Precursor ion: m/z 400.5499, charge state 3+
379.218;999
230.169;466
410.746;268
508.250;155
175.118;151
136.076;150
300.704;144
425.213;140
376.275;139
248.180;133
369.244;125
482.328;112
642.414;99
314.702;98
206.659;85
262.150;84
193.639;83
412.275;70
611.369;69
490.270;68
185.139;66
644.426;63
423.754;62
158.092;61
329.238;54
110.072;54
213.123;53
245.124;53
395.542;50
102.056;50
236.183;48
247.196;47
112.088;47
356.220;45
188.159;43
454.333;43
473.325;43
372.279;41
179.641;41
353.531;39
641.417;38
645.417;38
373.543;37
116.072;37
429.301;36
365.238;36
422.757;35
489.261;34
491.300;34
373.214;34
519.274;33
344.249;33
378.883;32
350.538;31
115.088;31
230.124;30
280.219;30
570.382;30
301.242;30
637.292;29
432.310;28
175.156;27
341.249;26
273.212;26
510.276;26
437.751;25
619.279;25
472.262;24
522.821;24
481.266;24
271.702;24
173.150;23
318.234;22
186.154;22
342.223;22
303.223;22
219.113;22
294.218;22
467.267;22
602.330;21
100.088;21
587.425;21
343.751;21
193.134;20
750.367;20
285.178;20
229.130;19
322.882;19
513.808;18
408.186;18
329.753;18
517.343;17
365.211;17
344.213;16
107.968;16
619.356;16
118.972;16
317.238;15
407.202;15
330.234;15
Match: (+229.16)-RLEM(+15.99)YSR
ID confidence: 0.95
Modified residues: a TMT 6/10/11-plex tag on the N-terminus and oxidation on M4
Monoisotopic mass: 1198.6331 Da
Precursor mass error: -4.4 ppm
Matched intensity: 45%
Backbone bonds with an ion: 5 of 6
Protein: RNA cytidine acetyltransferase (Nat10, Q8K224)
Measured neutral mass: 1198.628 Da
Stretches of unproven order: L2-E3
Peak identities: 379.218 (b4-H2O++), 230.169 (cleaved tag), 508.250 (y4-CH4SO), 175.118 (y1), 136.076 (imm Y), 425.213 (y3), 482.328 (b2-NH3), 314.702 (b3++), 262.150 (y2), 193.639 (b1++), 611.369 (b3-NH3), 158.092 (y1-NH3), 245.124 (y2-NH3), 102.056 (imm E), 112.088 (imm R-NH3), 637.292 (y5-CH4SO), 408.186 (y3-NH3), 407.202 (y3-H2O)

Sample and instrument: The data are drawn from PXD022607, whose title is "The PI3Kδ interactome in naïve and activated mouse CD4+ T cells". The material is from Mus musculus. Conditions of this sample: material: CD4+ T cell blasts; extract: streptavidin affinity purification; mixed: p110δ-AviTag vs control pull-down, unstimulated vs TCR-stimulated. The enzyme used for digestion was trypsin. Peptides were fragmented with HCD and the spectra were recorded on Q Exactive Plus.